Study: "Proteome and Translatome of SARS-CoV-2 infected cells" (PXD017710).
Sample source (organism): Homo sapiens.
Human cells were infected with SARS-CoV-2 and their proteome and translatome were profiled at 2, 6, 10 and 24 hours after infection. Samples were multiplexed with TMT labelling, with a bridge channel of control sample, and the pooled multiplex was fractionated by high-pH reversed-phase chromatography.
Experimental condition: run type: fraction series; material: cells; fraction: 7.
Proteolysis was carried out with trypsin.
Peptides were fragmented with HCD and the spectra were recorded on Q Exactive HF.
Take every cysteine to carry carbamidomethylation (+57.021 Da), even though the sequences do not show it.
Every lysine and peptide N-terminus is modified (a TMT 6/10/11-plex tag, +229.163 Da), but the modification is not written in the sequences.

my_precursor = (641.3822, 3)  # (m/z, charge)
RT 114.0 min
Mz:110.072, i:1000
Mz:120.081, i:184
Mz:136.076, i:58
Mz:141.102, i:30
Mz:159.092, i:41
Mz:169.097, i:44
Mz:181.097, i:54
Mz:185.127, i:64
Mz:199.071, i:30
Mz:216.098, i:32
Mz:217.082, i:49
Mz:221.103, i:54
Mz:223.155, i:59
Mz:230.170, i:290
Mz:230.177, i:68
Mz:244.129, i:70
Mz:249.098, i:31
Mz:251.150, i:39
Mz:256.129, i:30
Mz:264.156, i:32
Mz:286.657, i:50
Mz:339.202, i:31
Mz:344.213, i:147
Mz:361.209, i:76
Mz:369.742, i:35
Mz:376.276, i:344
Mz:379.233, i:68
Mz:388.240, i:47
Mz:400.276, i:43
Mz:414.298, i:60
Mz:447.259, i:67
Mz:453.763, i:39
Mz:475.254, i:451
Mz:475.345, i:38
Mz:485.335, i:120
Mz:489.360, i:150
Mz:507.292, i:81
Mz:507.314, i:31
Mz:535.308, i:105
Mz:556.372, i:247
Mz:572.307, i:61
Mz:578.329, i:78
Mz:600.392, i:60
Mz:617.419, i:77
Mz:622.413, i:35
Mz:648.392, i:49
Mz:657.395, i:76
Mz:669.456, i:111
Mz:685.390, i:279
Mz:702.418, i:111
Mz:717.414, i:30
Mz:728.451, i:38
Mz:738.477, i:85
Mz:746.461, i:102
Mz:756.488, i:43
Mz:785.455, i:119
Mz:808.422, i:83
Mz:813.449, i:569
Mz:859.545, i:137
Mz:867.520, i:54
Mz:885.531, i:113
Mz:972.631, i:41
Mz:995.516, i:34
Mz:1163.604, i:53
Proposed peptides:
- NMPLQHLLEQIK (prob. 99%)
Modifications: only the fixed ones
Elemental formula: C81[13C]8H150N20[15N]2O22S
Theoretical neutral mass: 1921.1225 Da
Precursor error: +1.2 ppm
Cleavages seen: 11 of 11
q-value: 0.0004
From protein: Desmoplakin (DSP, P15924)
Residues: 408-419
Species: Homo sapiens
Measured neutral mass: 1921.125 Da
Order taken from the database: none
Matched peaks: imm. H at 110.072 | b5 at 813.449 | b2 at 475.254 | y1 at 376.276 | tag ion at 230.170 | b4 at 685.390 | y2 at 489.360 | b1 at 344.213 | y5 at 859.545 | a5 at 785.455 | y4 at 746.461 | y3 at 617.419 | a4 at 657.395 | a2 at 447.259 | b3 at 572.307 | y3-NH3 at 600.392 | internal-HL-CO at 223.155 | y6 at 972.631 | internal-HL at 251.150 | y4-H2O at 728.451 | internal-PLQ at 339.202